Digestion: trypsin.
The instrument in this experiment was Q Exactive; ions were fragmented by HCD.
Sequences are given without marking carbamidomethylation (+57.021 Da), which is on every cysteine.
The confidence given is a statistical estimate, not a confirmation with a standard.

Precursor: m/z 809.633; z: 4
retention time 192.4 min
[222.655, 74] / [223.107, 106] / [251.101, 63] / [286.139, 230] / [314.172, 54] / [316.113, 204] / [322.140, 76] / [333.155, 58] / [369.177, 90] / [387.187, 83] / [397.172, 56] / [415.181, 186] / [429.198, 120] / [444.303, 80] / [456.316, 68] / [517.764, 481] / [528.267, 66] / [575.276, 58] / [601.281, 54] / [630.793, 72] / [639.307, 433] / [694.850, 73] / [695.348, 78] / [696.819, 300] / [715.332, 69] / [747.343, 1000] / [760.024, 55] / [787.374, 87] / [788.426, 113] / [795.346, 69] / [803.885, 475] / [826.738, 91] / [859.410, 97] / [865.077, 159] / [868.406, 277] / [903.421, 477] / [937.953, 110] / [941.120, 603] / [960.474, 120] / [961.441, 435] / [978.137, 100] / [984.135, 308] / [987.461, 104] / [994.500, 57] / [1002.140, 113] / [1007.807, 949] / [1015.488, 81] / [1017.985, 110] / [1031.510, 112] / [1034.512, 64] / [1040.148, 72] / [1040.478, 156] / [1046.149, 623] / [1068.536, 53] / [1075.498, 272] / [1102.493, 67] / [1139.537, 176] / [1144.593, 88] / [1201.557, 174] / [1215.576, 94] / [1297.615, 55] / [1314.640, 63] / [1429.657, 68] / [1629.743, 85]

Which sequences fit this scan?
* VDAELDDSLKDIDAEITDQDGTTESDRLR (99%)

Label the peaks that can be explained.
ion	m/z
y3++	222.66
b3+	286.14
AEL internal	314.17
DAE internal	316.11
a4+	387.19
b4-H2O+	397.17
b4+	415.18
DAEL internal	429.20
y3+	444.30
y9++	517.76
b5+	528.27
y10++	575.28
b11++	601.28
y11-NH3++	630.79
y11++	639.31
y12++	696.82
b13++	715.33
y13++	747.34
y20+++	760.02
y14++	803.89
y22+++	826.74
y23+++	865.08
y15++	868.41
y24+++	903.42
y25+++	941.12
y8-NH3+	960.47
y17++	961.44
y26+++	984.14
y27+++	1007.81
y18++	1017.99
y9+	1034.51
y28+++	1046.15
y19++	1075.50
y20++	1139.54
b11+	1201.56
b12-NH3+	1297.62
b12+	1314.64
b13+	1429.66
b15+	1629.74